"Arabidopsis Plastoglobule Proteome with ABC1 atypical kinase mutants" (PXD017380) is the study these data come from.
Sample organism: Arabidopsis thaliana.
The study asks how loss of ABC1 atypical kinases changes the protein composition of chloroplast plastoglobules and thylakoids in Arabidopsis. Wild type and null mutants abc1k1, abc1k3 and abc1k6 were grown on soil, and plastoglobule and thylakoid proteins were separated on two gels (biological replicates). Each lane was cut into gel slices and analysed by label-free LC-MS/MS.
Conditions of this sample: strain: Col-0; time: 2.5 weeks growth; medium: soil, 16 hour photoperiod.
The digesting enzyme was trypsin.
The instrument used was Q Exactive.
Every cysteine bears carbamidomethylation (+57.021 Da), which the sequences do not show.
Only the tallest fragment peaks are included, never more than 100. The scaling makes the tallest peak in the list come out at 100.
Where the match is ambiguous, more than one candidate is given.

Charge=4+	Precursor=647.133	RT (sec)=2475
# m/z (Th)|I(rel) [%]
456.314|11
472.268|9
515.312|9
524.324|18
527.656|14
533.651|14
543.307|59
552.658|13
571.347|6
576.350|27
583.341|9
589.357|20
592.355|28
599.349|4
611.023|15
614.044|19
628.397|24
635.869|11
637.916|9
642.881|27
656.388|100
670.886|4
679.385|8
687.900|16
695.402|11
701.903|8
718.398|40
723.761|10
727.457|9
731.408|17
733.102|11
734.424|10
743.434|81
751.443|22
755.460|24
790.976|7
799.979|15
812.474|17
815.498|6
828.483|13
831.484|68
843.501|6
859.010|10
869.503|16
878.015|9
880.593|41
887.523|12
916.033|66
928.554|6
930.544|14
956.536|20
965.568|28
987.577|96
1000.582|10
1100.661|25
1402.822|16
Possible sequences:
1. RPFAAIVGGSKVSSKIGVIESLLEK	99%
Formula: C117H201N31O34 | Theoretical neutral mass: 2584.4952 Da | Explained intensity: 81% | Bonds covered: 19 of 24 | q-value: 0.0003 | Observed mass: 2584.503 Da | Residues the ladder does not order: R1-A4, L23-K25
Interpreted peaks: 472.268 b4, 515.312 a5, 533.651 b16^3+, 543.307 b5, 552.658 b17^3+, 571.347 y5-H2O, 583.341 b12-H2O^2+, 589.357 y5, 592.355 b12^2+, 611.023 y18^3+, 628.397 a6, 635.869 b13^2+, 642.881 p-NH3^4+, 656.388 b6, 679.385 b14^2+, 695.402 b21^3+, 718.398 y6, 733.102 b22^3+, 734.424 b15-H2O^2+, 743.434 b15^2+, 751.443 y14^2+, 755.460 b7, 790.976 b16-H2O^2+, 799.979 b16^2+, 812.474 b8, 815.498 y15^2+, 828.483 b17^2+, 831.484 y7, 859.010 y16^2+, 869.503 b9, 878.015 b18^2+, 887.523 y17^2+, 916.033 y18^2+, 930.544 y8, 956.536 b10, 965.568 y19^2+, 987.577 y9, 1100.661 y10, 1402.822 y13